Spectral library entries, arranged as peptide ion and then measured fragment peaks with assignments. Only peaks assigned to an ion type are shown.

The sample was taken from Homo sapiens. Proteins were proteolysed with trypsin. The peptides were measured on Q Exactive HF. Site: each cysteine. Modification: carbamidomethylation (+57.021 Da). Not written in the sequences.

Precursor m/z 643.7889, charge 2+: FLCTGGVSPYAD
- 120.081: 731 imm F
- 133.043: 293 imm C(cam)
- 134.045: 508 y1
- 136.076: 1000 imm Y
- 205.082: 844 y2
- 233.164: 362 a2
- 261.159: 294 b2
- 330.144: 61 int SPY-18
- 332.159: 410 int PYA
- 348.155: 367 int SPY
- 368.143: 221 y3
- 419.192: 260 int SPYA
- 421.191: 215 b3
- 465.198: 704 y4
- 552.228: 408 y5
- 636.281: 138 b6
- 707.354: 181 a7
- 717.336: 73 b7-18
- 735.351: 70 b7
- 804.373: 636 b8-18
- 822.378: 362 b8
Estimated confidence: 0.99

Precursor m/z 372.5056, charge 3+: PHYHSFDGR
- 110.072: 576 imm H
- 112.087: 35 imm R-17
- 120.081: 1000 imm F
- 136.076: 410 imm Y
- 158.092: 44 y1-17
- 175.119: 111 y1
- 232.141: 638 y2
- 235.119: 280 b2
- 268.125: 37 b4^2+
- 273.135: 337 int HY-28
- 301.129: 436 int HY
- 347.166: 274 y3
- 350.663: 26 y6-18^2+
- 359.666: 35 y6^2+
- 494.235: 140 y4
- 563.252: 35 y5-18
- 581.268: 414 y5
- 700.316: 32 y6-18
- 718.323: 274 y6
- 881.384: 103 y7
Estimated confidence: 0.99